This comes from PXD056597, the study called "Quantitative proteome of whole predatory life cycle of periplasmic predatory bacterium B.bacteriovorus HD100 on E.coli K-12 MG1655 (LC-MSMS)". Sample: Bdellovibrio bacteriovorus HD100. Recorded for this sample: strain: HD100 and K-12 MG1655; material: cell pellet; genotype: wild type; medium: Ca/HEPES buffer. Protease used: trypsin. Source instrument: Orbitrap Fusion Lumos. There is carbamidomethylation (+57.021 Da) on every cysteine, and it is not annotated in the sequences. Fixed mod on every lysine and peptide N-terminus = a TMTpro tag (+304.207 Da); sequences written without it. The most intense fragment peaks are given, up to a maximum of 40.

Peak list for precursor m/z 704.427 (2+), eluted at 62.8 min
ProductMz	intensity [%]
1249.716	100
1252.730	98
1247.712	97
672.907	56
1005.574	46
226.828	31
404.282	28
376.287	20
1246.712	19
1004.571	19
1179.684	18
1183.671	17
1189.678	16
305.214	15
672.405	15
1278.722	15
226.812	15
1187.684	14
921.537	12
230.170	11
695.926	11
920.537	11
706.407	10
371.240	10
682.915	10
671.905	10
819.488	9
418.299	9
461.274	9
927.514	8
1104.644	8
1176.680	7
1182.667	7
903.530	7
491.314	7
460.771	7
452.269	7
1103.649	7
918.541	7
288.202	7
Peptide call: VSQSLTVTLR, probability 0.99
Molecular formula: C55[13C]7H111N15[15N]2O19
Monoisotopic mass: 1406.8418 Da
Bond coverage: 6 of 9
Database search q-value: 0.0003
From protein: Outer membrane protein (Bd2767, Q6MJK8)
Species: Bdellovibrio bacteriovorus
Peak annotations: [(288.202, "y2"), (305.214, "cleaved tag"), (371.240, "y3-H2O"), (376.287, "a1"), (404.282, "b1"), (491.314, "b2"), (706.407, "b4"), (819.488, "b5"), (920.537, "b6"), (921.537, "b6+i"), (1004.571, "y9")]